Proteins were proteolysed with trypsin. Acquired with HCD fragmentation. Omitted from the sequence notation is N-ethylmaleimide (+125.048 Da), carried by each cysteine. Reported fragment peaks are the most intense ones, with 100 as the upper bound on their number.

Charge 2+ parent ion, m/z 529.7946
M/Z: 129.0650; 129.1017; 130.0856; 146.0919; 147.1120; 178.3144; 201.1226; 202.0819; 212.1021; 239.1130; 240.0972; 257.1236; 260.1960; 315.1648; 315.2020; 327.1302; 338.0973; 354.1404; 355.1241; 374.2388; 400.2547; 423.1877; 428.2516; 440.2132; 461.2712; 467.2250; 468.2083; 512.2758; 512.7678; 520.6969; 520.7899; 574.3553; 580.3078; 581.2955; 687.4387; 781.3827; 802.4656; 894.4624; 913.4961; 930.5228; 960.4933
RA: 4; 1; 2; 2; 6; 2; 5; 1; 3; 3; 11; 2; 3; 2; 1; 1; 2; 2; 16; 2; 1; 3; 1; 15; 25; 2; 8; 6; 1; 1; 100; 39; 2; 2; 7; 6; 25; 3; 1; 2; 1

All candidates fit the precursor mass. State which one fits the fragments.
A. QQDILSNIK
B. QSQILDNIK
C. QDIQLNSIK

Answer: A
Matching b and y ions: 9 for A, 4 for B and 5 for C.

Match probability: 99%
Ions assigned:
129.1017,y1-H2O
130.0856,y1-NH3
147.1120,y1
201.1226,LS internal
202.0819,SN internal
239.1130,b2-H2O
240.0972,b2-NH3
257.1236,b2
260.1960,y2
315.1648,LSN internal
354.1404,b3-H2O
355.1241,b3-NH3
374.2388,y3
428.2516,ILSN internal
461.2712,y4
467.2250,b4-H2O
468.2083,b4-NH3
520.7899,prec-H2O++
574.3553,y5
580.3078,b5-H2O
581.2955,b5-NH3
687.4387,y6
781.3827,b7-H2O
802.4656,y7
894.4624,b8-H2O
913.4961,y8-NH3
930.5228,y8